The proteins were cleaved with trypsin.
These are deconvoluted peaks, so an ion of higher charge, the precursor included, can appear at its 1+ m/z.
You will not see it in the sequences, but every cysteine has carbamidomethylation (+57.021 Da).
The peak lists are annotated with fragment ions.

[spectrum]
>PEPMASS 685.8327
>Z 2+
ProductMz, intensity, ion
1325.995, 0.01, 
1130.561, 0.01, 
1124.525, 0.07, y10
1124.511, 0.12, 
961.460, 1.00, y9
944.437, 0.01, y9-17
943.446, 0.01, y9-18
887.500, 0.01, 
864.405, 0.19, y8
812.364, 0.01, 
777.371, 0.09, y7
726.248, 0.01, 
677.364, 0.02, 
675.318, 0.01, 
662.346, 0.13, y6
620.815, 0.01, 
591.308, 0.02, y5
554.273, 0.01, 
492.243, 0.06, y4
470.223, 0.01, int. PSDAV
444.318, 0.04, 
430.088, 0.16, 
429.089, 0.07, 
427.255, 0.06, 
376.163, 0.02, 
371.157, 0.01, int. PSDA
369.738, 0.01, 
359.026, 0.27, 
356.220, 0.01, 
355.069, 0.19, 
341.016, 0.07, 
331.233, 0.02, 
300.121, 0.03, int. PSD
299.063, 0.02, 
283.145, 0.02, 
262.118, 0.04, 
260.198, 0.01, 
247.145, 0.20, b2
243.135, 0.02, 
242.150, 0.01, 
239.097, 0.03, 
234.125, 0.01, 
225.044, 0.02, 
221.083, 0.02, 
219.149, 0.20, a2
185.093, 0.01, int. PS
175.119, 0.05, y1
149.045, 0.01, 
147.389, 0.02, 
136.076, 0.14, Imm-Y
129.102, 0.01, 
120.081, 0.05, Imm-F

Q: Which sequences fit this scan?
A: VFYPSDAVSTER, probability 0.99